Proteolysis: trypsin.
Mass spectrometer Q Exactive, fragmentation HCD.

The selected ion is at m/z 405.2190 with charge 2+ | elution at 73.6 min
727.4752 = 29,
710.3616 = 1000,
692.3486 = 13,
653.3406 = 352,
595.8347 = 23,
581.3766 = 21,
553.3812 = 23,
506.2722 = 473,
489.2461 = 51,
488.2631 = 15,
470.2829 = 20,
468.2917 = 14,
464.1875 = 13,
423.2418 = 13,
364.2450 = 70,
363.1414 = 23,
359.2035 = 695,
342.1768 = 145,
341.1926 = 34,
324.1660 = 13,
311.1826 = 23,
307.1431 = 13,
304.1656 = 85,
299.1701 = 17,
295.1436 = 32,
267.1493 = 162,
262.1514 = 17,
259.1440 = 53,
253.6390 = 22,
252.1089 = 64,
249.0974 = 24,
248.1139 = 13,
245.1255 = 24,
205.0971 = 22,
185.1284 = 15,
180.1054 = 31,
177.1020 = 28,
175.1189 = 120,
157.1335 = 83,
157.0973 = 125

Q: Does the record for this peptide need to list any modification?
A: Nope.

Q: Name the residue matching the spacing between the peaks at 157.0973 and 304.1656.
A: The two peaks differ by 147.0683; this matches phenylalanine (F), residue mass 147.0684.

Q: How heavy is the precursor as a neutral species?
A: Using (m/z − 1.00728) × 2, the mass is 808.423 Da.

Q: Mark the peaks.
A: 175.1189 [y1]; 262.1514 [y2]; 359.2035 [y3]; 506.2722 [y4]; 253.6390 [y4++]; 653.3406 [y5]; 710.3616 [y6]; 157.0973 [b2]; 304.1656 [b3]; 245.1255 [y2-NH3]; 341.1926 [y3-H2O]; 342.1768 [y3-NH3]; 488.2631 [y4-H2O]; 489.2461 [y4-NH3]; 692.3486 [y6-H2O]; 177.1020 [internal-GF-CO]; 205.0971 [internal-GF]; 267.1493 [internal-FF-CO]; 295.1436 [internal-FF]

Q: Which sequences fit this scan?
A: VGFFPSR
ID confidence: 99%

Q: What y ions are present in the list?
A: y1, y2, y3, y4, y5 and y6.